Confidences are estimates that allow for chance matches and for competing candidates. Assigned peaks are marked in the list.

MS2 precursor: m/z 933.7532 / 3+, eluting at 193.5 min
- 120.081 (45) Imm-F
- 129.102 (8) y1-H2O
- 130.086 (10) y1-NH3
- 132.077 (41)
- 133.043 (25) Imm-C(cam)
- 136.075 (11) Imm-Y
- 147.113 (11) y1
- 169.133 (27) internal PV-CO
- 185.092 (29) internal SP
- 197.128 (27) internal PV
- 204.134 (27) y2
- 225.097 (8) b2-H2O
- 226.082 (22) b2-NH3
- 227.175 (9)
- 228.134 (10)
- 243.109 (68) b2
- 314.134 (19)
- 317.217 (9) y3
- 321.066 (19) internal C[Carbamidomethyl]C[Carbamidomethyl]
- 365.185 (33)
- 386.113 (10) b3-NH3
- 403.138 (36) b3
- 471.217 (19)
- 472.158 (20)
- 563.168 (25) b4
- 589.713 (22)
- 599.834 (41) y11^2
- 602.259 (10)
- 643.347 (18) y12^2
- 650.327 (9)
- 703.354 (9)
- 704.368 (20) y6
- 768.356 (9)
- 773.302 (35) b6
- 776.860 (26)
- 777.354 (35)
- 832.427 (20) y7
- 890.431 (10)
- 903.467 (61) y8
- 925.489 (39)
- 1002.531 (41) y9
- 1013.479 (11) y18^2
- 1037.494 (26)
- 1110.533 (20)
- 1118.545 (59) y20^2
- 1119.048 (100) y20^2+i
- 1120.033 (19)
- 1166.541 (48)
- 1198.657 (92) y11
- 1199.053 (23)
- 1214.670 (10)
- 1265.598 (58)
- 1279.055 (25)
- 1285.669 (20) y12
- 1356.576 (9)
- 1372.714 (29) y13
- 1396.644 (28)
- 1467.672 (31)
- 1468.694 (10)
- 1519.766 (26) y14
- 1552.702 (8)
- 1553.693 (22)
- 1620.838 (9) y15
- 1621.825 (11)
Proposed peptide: NQC[Carbamidomethyl]C[Carbamidomethyl]PIC[Carbamidomethyl]NMTFSSPVVAQSHYLGK picked at isotope +1 [favoured]; else NQC[Carbamidomethyl]C[Carbamidomethyl]PIC[Carbamidomethyl]N[Deamidated]MTFSSPVVAQSHYLGK [outside chance]
The extra dalton could be deamidation or an isotope peak.
From protein: Zinc finger protein 346 (ZNF346, Q9UL40)
Protein positions: 133-156
Taxon: Homo sapiens

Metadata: The specimen is from Homo sapiens. Experimental condition: fraction: 02. The proteins had been digested by trypsin. Fragmentation was done with HCD.